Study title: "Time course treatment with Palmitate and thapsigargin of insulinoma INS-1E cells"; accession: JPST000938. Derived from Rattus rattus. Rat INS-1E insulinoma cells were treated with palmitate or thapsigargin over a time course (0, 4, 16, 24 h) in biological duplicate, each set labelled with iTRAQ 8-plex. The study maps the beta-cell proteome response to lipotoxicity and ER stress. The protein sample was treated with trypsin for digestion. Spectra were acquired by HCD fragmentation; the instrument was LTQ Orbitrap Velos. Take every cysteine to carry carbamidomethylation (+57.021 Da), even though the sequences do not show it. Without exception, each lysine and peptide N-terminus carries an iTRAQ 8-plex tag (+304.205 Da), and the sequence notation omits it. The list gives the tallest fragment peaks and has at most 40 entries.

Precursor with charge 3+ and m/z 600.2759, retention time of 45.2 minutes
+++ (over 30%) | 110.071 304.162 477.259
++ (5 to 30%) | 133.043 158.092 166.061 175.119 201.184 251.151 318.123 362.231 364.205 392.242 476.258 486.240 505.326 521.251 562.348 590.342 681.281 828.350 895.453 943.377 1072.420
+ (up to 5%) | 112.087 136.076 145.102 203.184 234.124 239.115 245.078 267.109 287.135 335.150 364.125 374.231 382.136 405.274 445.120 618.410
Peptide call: GDIHEDFCSVCR
Assignment confidence: high
Mods: only the fixed ones; Chemical formula: C67[13C]7H115N22[15N]O25S2; Error: -1.2 ppm; Share of listed intensity explained: 77%; Backbone bonds with an ion: 10 of 11; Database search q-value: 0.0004; Neutral mass: 1797.806 Da; Residues the ladder does not order: S9-V10
Marked peaks:
477.26 → b2
110.07 → Imm-H
175.12 → y1
590.34 → b3
828.35 → y6
362.23 → b1
318.12 → y2-17
943.38 → y7
1072.42 → y8
486.24 → b6^2+
133.04 → Imm-C(cam)
158.09 → y1-17
681.28 → y5
521.25 → y4
364.21 → b4^2+
562.35 → a3
251.15 → int(IH)
267.11 → int(HE)
335.15 → y2
382.14 → int(HED)
245.08 → int(ED)
239.12 → int(HE-28)
112.09 → Imm-R-17
364.13 → int(HED-18)